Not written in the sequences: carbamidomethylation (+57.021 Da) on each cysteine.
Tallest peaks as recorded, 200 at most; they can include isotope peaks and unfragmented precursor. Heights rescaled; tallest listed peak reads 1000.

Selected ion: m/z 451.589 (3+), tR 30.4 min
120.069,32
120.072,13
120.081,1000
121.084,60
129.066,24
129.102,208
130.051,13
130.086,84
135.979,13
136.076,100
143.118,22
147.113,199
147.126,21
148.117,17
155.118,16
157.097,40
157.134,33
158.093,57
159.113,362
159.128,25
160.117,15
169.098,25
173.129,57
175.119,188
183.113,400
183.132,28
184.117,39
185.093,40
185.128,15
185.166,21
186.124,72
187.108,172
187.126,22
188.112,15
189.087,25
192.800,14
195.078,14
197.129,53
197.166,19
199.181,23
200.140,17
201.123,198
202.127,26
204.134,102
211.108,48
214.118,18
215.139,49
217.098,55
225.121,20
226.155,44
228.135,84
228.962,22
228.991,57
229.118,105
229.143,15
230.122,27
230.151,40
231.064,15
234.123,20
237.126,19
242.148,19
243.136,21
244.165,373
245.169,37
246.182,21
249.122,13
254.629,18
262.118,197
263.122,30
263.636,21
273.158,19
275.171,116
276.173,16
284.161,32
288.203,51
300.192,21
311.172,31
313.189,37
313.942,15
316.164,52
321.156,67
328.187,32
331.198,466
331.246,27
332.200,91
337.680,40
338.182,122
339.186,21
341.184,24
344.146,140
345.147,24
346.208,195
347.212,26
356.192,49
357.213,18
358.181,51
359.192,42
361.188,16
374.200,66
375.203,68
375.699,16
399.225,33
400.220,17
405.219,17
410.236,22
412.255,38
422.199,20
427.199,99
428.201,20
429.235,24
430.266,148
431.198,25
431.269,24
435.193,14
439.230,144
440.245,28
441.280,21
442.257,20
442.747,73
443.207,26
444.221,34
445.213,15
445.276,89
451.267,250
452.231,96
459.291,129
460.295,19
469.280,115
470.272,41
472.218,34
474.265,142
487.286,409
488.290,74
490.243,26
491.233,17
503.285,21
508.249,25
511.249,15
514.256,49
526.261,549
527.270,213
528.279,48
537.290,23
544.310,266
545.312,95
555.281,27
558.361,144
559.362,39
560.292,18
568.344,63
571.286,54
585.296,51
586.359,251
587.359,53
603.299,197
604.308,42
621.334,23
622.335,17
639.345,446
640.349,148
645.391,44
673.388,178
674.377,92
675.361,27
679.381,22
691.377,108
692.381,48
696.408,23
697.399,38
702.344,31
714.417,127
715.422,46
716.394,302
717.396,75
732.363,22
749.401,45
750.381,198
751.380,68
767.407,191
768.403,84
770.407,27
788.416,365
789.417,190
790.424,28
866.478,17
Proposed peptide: KGSTIVQLSTYR, almost certain
Mods: none | Stretches of unproven order: K1-G2
Fragment annotation:
imm(Y): 136.076
y1-NH3+: 158.093
b2-NH3+: 169.098
y1+: 175.119
b2+: 186.124
b2+ M+1: 187.126
y4-H2O++: 254.629
y4++: 263.636
b3+: 273.158
y5-H2O++: 311.172
y2-NH3+: 321.156
y2+: 338.182
y2+ M+1: 339.186
b4-H2O+: 356.192
internal-GSTI: 359.192
b4+: 374.200
y6-H2O++: 375.203
y6-NH3++: 375.699
y3-NH3+: 422.199
y3+: 439.230
a5+: 459.291
a5+ M+1: 460.295
b5-H2O+: 469.280
b5+: 487.286
b5+ M+1: 488.290
y4-H2O+: 508.249
y4+: 526.261
b6-H2O+: 568.344
b6+: 586.359
b6+ M+1: 587.359
y5-H2O+: 621.334
y5-H2O+ M+1: 622.335
y5+: 639.345
y5+ M+1: 640.349
b7-H2O+: 696.408
b7-NH3+: 697.399
b7+: 714.417
b7+ M+1: 715.422
y6-H2O+: 749.401
y6-NH3+: 750.381
y6-NH3+ M+1: 751.380
y6+: 767.407
y7+: 866.478
Likely also present: IDDIVAAGK (2+), giving y1+ 147.113, y2+ 204.134, b2+ 229.118, y3+ 275.171, b3+ 344.146, y4+ 346.208, y5+ 445.276, y6+ 558.361, y7+ 673.388, y8+ 788.416

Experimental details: Experimental condition: organism: Metallosphaera javensis; material: whole cells; treatment: none (host monoculture). The proteins underwent trypsin digestion. The instrument was Orbitrap Exploris 480, and the fragmentation method was HCD.